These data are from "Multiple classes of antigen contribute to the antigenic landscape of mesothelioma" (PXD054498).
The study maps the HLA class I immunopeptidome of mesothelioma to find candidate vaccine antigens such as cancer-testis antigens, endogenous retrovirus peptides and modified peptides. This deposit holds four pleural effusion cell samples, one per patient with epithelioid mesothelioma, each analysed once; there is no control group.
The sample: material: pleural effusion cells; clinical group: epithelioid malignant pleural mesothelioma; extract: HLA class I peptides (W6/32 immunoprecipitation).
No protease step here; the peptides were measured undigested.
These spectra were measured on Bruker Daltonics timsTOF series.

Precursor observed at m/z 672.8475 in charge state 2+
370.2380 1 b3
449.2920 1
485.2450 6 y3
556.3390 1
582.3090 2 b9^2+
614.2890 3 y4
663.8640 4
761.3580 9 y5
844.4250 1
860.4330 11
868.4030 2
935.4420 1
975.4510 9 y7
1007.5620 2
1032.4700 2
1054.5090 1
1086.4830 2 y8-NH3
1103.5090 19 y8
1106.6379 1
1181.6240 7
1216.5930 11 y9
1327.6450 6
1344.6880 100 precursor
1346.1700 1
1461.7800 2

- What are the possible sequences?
  - KLQDVFEFRY 0.99

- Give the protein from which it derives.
  Bromodomain-containing protein 2 (BRD2, P25440), residues 441 to 450.